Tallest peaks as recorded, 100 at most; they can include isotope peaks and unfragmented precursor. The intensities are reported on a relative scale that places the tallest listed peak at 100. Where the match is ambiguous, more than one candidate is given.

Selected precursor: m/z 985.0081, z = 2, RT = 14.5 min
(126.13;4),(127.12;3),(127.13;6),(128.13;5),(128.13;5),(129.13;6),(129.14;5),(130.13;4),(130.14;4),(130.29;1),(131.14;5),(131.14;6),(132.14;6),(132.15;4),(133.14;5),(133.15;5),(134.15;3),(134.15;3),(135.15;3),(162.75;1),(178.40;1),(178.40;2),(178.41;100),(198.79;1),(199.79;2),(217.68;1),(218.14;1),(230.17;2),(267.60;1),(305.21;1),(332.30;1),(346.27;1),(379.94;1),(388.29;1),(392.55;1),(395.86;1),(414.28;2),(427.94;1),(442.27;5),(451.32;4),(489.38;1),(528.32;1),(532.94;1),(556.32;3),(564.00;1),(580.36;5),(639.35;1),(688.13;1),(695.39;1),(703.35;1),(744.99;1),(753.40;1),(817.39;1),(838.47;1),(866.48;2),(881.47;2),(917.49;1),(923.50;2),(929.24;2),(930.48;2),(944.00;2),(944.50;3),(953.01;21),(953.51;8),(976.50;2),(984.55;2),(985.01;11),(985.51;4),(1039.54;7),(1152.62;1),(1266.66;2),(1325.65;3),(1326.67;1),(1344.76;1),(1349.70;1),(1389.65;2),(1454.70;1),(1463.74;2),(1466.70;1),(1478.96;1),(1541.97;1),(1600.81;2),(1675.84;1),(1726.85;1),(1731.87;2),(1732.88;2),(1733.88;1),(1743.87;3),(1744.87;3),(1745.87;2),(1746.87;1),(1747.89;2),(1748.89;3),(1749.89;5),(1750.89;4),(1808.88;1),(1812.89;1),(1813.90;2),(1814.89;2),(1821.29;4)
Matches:
#1 [TMTpro]-HNM[Oxidation]NIGTWDEK[TMTpro], probability 0.99
Modifications: a TMTpro tag on the N-terminus, oxidation on M3 and a TMTpro tag on K11
Calculated mass: 1968.0020 Da
Precursor mass error: -0.2 ppm
Share of listed intensity explained: 50%
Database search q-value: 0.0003
Organism: Homo sapiens
Order taken from the database: G6-T7
Annotated peaks:
451.32 → y1+
580.36 → y2+
695.39 → y3+
881.47 → y4+
1039.54 → y6+
1152.62 → y7+
1266.66 → y8+
442.27 → b1+
556.32 → b2+
703.35 → b3+
817.39 → b4+
930.48 → b5+
1389.65 → b9+
1349.70 → y9-CH4SO+
1463.74 → y10-CH4SO+
639.35 → b3-CH4SO+
753.40 → b4-CH4SO+
866.48 → b5-CH4SO+
923.50 → b6-CH4SO+
1325.65 → b9-CH4SO+
1454.70 → b10-CH4SO+
414.28 → a1+
528.32 → a2+
953.01 → parent-CH4SO++
976.50 → parent-NH3++
985.01 → parent++
305.21 → tag ion
126.13 → reporter
127.12 → reporter
127.13 → reporter
128.13 → reporter
128.13 → reporter
129.13 → reporter
129.14 → reporter
130.13 → reporter
130.14 → reporter
131.14 → reporter
131.14 → reporter
132.14 → reporter
132.15 → reporter
133.14 → reporter
133.15 → reporter
134.15 → reporter
134.15 → reporter
135.15 → reporter
953.51 → parent-CH4SO++ 13C
985.51 → parent++ 13C

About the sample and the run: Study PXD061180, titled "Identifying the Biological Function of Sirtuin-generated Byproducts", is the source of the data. Source organism: Homo sapiens. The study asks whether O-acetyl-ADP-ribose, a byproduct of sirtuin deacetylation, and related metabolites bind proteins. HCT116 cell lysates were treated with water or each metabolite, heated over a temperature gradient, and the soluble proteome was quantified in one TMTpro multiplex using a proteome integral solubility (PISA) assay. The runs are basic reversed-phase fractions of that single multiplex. Sample conditions: strain: HCT116; material: cell lysate; extract: soluble fraction after 48-58 °C heat gradient; multiplexed treatments: water control, O-acetyl-ADP-ribose, ADP-ribose, nicotinamide, NAD, AMP (1 mM each). Proteins were proteolysed with trypsin. Instrument: Orbitrap Fusion Lumos; fragmentation: HCD.